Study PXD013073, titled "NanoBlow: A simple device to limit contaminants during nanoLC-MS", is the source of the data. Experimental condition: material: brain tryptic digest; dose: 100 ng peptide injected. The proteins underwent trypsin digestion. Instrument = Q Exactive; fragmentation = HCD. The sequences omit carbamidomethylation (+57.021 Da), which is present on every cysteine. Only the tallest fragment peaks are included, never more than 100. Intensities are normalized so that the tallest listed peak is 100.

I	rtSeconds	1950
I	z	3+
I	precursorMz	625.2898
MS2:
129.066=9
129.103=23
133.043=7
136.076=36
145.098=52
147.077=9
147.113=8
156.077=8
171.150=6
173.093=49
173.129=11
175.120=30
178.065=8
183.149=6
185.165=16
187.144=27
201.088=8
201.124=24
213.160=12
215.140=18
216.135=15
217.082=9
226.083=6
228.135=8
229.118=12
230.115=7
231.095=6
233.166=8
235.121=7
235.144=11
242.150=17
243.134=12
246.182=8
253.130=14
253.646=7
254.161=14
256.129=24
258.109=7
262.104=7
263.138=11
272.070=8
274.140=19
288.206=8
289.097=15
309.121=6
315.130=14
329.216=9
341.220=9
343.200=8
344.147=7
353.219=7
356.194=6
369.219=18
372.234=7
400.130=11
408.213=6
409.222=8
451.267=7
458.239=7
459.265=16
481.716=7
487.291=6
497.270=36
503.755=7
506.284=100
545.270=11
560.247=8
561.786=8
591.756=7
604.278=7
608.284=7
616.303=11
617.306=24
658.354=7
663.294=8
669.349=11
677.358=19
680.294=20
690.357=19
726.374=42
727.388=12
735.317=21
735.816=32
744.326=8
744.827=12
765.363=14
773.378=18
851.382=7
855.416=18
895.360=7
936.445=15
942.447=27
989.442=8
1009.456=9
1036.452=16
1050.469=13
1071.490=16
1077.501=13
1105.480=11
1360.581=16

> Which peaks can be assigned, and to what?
{"y1": 156.077, "y2": 253.130, "y4": 506.284, "y4(2+)": 253.646, "y5": 669.349, "y6": 726.374, "y7": 855.416, "y8": 942.447, "y9": 1071.490, "y11(2+)": 680.294, "y12(2+)": 744.326, "y14(2+)": 851.382, "b2": 173.093, "b3": 274.140, "y2-18": 235.121, "y12-18(2+)": 735.317, "y12-17(2+)": 735.816, "b3-18": 256.129, "b5-18": 497.270, "a2": 145.098, "internal-TL-28": 187.144, "internal-TL": 215.140, "internal-ES": 217.082, "internal-QE-28": 230.115, "internal-LQ": 242.150, "internal-PR": 254.161, "internal-QE": 258.109, "internal-QC": 289.097, "internal-TLQ": 343.200, "Imm-C(cam)": 133.043, "Imm-Y": 136.076, "y12(2+) M+1": 744.827}

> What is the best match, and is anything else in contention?
TATLQCQESEGYPRPH - secure, 99%